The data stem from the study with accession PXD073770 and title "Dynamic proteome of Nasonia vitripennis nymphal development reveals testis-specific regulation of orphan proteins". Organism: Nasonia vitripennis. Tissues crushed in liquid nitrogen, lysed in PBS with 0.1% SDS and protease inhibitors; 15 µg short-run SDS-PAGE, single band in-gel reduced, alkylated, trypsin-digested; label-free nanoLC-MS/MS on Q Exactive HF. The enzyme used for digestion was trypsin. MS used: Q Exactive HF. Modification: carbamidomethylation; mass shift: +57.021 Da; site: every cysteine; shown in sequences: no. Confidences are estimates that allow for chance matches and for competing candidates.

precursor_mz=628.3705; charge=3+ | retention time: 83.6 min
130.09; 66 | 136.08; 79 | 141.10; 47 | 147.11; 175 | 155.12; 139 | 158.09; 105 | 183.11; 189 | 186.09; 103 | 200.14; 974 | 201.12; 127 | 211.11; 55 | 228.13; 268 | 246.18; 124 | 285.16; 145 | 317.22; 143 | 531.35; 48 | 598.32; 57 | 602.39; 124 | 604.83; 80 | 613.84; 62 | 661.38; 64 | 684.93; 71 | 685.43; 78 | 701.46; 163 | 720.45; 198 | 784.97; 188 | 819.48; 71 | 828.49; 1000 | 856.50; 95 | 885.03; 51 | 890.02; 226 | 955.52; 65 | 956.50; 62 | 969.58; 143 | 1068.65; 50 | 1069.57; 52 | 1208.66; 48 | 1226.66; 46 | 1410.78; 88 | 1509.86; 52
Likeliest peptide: NLSEAGLRDLIVATIAVK
Confidence in the match: 99%
Not ruled out: none
PTMs: none | Molecular formula: C83H147N23O26 | Monoisotopic mass: 1882.0888 Da | Error: +0.5 ppm | Cleavages seen: 11 of 17 | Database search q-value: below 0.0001 | Protein's organism: Nasonia vitripennis | Residues the ladder does not order: G6-I11, T14-I15
Assignments: 147.11 [y1]; 246.18 [y2]; 317.22 [y3]; 531.35 [y5]; 602.39 [y6]; 701.46 [y7]; 684.93 [y13 2+]; 720.45 [y14 2+]; 784.97 [y15 2+]; 828.49 [y16 2+]; 885.03 [y17 2+]; 228.13 [b2]; 130.09 [y1-NH3]; 211.11 [b2-NH3]; 200.14 [a2]; 183.11 [internal LS-H2O]; 201.12 [internal LS]; 685.43 [y13 2+ iso1]